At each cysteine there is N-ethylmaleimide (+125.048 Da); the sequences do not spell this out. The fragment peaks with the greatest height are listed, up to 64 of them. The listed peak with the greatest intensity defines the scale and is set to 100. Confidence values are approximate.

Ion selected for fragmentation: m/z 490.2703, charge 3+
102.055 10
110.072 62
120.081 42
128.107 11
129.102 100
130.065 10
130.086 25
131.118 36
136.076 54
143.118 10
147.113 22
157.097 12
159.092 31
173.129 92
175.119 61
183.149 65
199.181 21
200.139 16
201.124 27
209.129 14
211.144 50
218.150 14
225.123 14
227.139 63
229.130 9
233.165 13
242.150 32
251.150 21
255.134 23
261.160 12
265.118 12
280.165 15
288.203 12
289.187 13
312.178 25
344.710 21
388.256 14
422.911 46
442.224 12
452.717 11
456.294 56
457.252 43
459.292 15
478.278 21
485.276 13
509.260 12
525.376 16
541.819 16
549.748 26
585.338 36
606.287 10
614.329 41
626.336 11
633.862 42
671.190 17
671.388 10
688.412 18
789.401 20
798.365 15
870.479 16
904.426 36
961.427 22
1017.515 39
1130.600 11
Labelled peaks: 175.119 = y1 +R, 288.203 = y2 +L, 626.336 = y5 +SNH, 789.401 = y6 +Y, 904.426 = y7 +D, 452.717 = y7^2, 1017.515 = y8 +L, 509.260 = y8^2, 1130.600 = y9 +L, 614.329 = y10^2 +P, 242.150 = b2 +IQ, 225.123 = b2-NH3, 110.072 = imm. H, 136.076 = imm. Y
Putative IDs: {"IQPLLDYSNHLR": "99%"}
Theoretical neutral mass: 1467.7834 Da
Error: +3.8 ppm
Source protein: Bifunctional heparan sulfate N-deacetylase/N-sulfotransferase (sfl, Q9V3L1)
Location: 963-974
Organism: Drosophila melanogaster

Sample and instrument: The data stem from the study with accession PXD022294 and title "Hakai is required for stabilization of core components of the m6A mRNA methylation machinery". Species sampled: Drosophila melanogaster. Sample details: strain: S2R+; material: cells; genotype: control knockdown (lacZ dsRNA). The peptides result from digestion with trypsin. For these measurements the instrument was Q Exactive Plus and fragmentation was done by HCD.